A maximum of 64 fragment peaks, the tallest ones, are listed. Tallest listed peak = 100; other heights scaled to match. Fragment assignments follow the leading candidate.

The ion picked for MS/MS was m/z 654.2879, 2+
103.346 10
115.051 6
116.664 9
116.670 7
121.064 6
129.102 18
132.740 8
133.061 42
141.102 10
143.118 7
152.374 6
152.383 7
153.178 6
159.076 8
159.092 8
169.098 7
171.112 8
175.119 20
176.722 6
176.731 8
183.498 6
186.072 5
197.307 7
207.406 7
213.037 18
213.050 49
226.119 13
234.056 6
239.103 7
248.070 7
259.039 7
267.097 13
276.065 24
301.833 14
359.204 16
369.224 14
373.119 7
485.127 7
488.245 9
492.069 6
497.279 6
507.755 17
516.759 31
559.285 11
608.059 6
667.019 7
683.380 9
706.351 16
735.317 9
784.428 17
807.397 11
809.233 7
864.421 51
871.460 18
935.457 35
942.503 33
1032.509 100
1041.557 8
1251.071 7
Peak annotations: 175.119 is y1 +R, 359.204 is y3 +SP, 488.245 is y4 +E, 559.285 is y5 +A, 706.351 is y6 +F, 807.397 is y7 +T, 864.421 is y8 +G, 935.457 is y9 +A, 1032.509 is y10 +P, 516.759 is y10 2+, 276.065 is b2 +DC(cam), 373.119 is b3 +P, 507.755 is y10-H2O 2+, 248.070 is a2, 141.102 is int. PA-CO, 159.076 is int. GT, 169.098 is int. PA, 226.119 is int. PAG
Candidate: DC(cam)PAGTFAESPR
Estimated confidence: 99%
PTMs: carbamidomethylation on C2 | Calculated mass: 1306.5612 Da | Precursor mass error: +0.0 ppm | Intensity explained: 46% | Cleavages seen: 9 of 11 | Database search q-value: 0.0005 | Protein: CAP-Gly domain-containing linker protein 1 (CLIP1, A0A2B4SBR6) | Protein's organism: Stylophora pistillata | Neutral mass: 1306.561 Da | Order taken from the database: D1-C2, S10-P11

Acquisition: The biological source of the sample is Stylophora pistillata. Protease: trypsin. Source instrument: Q Exactive HF.